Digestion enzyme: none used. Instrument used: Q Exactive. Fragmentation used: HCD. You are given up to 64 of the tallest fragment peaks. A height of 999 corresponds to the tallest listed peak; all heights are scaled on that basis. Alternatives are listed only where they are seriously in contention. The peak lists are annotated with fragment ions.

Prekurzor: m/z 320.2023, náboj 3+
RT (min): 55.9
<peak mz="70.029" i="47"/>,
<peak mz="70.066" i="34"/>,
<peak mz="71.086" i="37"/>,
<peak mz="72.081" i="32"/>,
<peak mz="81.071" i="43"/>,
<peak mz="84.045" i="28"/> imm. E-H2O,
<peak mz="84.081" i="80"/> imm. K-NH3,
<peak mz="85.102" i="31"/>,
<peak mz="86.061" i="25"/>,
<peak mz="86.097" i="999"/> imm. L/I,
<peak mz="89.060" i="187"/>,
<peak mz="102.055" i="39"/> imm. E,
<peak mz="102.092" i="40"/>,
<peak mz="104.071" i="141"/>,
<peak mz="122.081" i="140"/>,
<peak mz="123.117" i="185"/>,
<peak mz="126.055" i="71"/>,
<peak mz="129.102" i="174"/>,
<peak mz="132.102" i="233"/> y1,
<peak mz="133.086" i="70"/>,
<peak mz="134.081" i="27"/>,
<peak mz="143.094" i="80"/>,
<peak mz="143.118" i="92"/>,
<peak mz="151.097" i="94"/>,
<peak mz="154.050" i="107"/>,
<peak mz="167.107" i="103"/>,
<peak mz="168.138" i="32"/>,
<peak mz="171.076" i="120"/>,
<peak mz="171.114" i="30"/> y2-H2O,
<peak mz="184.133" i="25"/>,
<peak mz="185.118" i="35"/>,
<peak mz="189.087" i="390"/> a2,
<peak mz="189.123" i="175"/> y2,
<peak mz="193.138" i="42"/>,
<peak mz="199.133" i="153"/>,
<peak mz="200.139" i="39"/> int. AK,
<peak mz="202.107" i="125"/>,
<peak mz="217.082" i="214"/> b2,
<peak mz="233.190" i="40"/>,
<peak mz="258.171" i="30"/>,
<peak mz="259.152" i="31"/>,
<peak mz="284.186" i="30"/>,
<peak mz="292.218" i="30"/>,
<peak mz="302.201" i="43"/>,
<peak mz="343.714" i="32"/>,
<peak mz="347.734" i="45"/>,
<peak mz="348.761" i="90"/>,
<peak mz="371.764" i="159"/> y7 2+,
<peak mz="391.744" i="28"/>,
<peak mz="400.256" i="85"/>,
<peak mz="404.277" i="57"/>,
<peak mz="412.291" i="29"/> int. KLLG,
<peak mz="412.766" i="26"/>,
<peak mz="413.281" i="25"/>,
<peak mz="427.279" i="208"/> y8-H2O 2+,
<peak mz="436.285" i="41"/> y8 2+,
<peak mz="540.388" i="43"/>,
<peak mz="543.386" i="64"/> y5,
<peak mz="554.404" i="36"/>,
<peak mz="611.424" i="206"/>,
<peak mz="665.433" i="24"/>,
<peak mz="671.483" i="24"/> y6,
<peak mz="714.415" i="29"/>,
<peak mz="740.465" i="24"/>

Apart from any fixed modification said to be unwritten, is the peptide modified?
Modifications to report: none.

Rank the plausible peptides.
#1 SEAKKLLGL (confidence 99%)

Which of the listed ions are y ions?
y1, y2, y5, y6, y7 and y8.

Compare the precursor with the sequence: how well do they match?
Against the calculated m/z of 320.2026, the error is -0.8 ppm.

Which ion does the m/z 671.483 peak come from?
Ion y6 is the peak at m/z 671.483: the last 6 residues (KKLLGL), charge 1+.

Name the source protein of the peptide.
Nuclear autoantigenic sperm protein (NASP, P49321), residues 41 to 49.